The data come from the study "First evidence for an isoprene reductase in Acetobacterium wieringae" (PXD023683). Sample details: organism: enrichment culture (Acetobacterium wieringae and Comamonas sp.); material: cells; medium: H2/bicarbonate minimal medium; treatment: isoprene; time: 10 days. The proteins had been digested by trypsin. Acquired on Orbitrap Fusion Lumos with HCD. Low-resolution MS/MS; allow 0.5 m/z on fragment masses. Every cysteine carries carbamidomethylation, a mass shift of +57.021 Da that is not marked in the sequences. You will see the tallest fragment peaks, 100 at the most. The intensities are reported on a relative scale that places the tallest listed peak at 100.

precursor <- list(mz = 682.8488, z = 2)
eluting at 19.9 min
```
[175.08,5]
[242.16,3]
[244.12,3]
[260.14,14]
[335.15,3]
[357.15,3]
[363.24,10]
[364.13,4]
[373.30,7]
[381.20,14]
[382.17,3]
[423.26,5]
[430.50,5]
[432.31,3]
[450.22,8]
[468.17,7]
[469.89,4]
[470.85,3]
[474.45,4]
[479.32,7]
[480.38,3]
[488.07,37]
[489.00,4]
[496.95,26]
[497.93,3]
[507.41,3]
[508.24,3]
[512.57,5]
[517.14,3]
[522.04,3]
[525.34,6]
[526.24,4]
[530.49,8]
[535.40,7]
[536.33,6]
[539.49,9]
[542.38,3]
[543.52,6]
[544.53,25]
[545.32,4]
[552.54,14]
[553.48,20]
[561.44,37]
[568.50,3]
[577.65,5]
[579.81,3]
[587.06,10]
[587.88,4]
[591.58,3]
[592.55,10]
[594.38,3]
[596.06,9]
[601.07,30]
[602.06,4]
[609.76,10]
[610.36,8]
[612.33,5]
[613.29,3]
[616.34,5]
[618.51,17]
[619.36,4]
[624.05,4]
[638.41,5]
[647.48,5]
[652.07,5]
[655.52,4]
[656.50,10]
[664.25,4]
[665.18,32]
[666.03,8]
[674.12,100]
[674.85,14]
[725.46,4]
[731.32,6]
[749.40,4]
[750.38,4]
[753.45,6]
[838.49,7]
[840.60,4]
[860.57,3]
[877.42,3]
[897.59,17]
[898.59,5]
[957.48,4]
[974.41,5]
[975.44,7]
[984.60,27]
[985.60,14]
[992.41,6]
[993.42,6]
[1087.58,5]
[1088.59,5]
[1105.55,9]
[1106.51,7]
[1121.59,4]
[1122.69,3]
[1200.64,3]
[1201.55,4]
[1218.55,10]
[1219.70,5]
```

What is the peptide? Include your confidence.
1. ENHSGSHKDIIK [almost certain, 99%]

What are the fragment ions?
b2	244.12
y2	260.14
b3-H2O	363.24
y3	373.30
b3	381.20
b3 M+1	382.17
b4-H2O	450.22
b4	468.17
b9²⁺	496.95
b5-NH3	508.24
b5	525.34
y10-H2O²⁺	552.54
b10²⁺	553.48
y10²⁺	561.44
b6	612.33
b6 M+1	613.29
y11²⁺	618.51
p-H2O²⁺	674.12
b7-H2O	731.32
b7	749.40
y6	753.45
y7	840.60
b8	877.42
y8	897.59
y8 M+1	898.59
b9-H2O	974.41
b9-NH3	975.44
y9	984.60
y9 M+1	985.60
b9	992.41
b10-H2O	1087.58
b10	1105.55
b10 M+1	1106.51
y10	1121.59
y10 M+1	1122.69
b11-H2O	1200.64
b11-NH3	1201.55
b11	1218.55
b11 M+1	1219.70

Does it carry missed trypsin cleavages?
1, C-terminal to K8.